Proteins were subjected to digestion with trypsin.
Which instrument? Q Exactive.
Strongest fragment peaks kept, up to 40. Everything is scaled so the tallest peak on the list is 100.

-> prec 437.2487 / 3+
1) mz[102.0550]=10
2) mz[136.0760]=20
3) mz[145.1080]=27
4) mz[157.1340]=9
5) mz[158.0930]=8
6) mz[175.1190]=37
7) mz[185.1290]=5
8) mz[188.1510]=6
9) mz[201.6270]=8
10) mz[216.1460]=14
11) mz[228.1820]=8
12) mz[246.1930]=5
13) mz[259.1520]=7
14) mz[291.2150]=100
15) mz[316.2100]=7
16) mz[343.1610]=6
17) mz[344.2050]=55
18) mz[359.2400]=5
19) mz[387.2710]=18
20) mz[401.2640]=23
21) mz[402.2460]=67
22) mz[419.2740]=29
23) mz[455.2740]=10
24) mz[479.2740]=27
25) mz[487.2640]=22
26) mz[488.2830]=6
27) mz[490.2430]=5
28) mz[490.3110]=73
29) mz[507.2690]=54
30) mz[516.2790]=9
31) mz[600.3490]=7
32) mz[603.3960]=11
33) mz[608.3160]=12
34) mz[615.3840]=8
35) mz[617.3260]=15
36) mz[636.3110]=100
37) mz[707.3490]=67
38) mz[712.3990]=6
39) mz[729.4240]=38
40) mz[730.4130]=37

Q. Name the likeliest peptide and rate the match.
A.
- [iTRAQ4plex]-AQYEALAQK[iTRAQ4plex] | secure, 99%

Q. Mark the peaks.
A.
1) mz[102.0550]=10 [E immonium]
2) mz[136.0760]=20 [Y immonium]
3) mz[145.1080]=27 [cleaved tag]
4) mz[157.1340]=9 [int AL-CO]
5) mz[158.0930]=8 [?]
6) mz[175.1190]=37 [?]
7) mz[185.1290]=5 [int AL]
8) mz[188.1510]=6 [a1]
9) mz[201.6270]=8 [y2-NH3^2]
10) mz[216.1460]=14 [b1]
11) mz[228.1820]=8 [?]
12) mz[246.1930]=5 [?]
13) mz[259.1520]=7 [?]
14) mz[291.2150]=100 [y1]
15) mz[316.2100]=7 [a2]
16) mz[343.1610]=6 [?]
17) mz[344.2050]=55 [b2]
18) mz[359.2400]=5 [?]
19) mz[387.2710]=18 [?]
20) mz[401.2640]=23 [y2-H2O]
21) mz[402.2460]=67 [?]
22) mz[419.2740]=29 [y2]
23) mz[455.2740]=10 [?]
24) mz[479.2740]=27 [a3]
25) mz[487.2640]=22 [?]
26) mz[488.2830]=6 [?]
27) mz[490.2430]=5 [b3-NH3]
28) mz[490.3110]=73 [y3]
29) mz[507.2690]=54 [b3]
30) mz[516.2790]=9 [?]
31) mz[600.3490]=7 [?]
32) mz[603.3960]=11 [y4]
33) mz[608.3160]=12 [a4]
34) mz[615.3840]=8 [?]
35) mz[617.3260]=15 [?]
36) mz[636.3110]=100 [b4]
37) mz[707.3490]=67 [b5]
38) mz[712.3990]=6 [?]
39) mz[729.4240]=38 [?]
40) mz[730.4130]=37 [?]

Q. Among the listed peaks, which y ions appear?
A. y1, y2, y3 and y4.

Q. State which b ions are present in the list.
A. b1, b2, b3, b4 and b5.